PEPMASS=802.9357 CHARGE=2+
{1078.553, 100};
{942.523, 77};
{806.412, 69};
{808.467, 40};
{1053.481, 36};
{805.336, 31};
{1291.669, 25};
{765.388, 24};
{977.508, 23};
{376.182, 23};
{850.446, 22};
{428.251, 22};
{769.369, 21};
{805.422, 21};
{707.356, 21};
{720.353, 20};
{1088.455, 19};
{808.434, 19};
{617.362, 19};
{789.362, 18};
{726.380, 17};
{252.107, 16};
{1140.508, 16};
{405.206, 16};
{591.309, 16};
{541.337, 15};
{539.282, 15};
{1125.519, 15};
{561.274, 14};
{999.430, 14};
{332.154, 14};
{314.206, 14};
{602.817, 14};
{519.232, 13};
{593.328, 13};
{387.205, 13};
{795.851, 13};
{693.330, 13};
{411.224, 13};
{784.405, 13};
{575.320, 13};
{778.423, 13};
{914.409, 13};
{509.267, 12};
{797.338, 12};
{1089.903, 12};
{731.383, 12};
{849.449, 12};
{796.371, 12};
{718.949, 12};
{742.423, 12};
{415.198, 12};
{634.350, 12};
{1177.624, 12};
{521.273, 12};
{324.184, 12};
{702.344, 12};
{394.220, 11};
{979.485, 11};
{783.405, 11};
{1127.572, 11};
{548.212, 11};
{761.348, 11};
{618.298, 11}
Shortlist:
#1 SLLNVTQTNLM(ox)LNK, probability 99%
PTMs: oxidation on M11
Intensity explained: 20%
Cleavages seen: 6 of 13
Neutral mass: 1603.857 Da
Order not shown by the fragments: S1-L3, T8-L10, M11-K14
Ion assignments: 314.206 b3, 411.224 b4-NH3, 428.251 b4, 521.273 y4, 731.383 y6-NH3, 849.449 y7, 977.508 y8, 1078.553 y9, 1177.624 y10, 1291.669 y11

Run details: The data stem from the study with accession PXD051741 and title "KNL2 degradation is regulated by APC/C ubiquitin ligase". Taxonomy: Arabidopsis thaliana. Sample details: extract: IgG bead affinity purification, in-gel tryptic digest. Cleavage enzyme: trypsin. The instrument was maXis.